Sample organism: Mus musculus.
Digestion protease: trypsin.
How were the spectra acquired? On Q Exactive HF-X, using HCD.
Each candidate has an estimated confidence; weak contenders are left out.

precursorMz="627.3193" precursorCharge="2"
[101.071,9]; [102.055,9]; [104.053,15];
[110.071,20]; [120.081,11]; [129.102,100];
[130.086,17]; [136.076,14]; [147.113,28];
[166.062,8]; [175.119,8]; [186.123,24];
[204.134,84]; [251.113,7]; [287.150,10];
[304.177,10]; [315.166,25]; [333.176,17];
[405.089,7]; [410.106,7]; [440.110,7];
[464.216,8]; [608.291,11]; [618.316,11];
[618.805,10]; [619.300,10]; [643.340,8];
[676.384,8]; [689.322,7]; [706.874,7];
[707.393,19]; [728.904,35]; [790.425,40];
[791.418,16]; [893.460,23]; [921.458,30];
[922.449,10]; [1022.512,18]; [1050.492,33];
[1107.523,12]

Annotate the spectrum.
147.113 [y1 +K], 204.134 [y2 +G], 333.176 [y3 +E], 464.216 [y4 +M], 304.177 [b2 +FR], 676.384 [b6], 790.425 [b7 +N], 921.458 [b8 +M], 1050.492 [b9 +E], 1107.523 [b10 +G], 129.102 [y1-H2O], 130.086 [y1-NH3], 186.123 [y2-H2O], 315.166 [y3-H2O], 287.150 [b2-NH3], 893.460 [a8], 1022.512 [a9], 618.316 [precursor-H2O++], 618.805 [precursor-NH3++], 102.055 [Imm-E], 104.053 [Imm-M], 120.081 [Imm-F]

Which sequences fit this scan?
FRLTASNMEGK
Probability: 99%
Alternatives: none close

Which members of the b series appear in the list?
b2, b6, b7, b8, b9 and b10.